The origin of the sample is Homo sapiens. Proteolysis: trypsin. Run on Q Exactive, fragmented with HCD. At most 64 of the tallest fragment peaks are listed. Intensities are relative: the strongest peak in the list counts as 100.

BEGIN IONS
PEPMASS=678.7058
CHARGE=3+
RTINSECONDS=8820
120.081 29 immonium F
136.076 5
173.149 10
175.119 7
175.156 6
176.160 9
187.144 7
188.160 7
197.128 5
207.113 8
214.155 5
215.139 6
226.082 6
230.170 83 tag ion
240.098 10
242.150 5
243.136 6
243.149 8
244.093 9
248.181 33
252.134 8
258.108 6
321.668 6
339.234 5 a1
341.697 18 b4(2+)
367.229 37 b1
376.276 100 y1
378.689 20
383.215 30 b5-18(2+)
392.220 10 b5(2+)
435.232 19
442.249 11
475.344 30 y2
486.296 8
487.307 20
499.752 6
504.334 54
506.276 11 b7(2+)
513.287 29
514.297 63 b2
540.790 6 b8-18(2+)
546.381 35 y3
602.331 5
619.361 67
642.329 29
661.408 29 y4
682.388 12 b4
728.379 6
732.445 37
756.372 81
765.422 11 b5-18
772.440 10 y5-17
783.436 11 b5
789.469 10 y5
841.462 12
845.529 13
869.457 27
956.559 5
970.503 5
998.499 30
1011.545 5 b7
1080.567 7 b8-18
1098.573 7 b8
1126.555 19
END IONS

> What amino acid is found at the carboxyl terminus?
Lysine, written K.

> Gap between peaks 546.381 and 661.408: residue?
Peak-to-peak difference 115.027; matches aspartate (D), residue mass 115.027.

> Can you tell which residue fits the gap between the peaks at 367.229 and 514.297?
The match is phenylalanine (F): gap 147.068, residue mass 147.068.

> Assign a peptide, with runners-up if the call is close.
(tmt)-HFPATIDSFQDAVK(tmt)
Estimated confidence: very strong, 99%

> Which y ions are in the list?
y1, y2, y3, y4 and y5.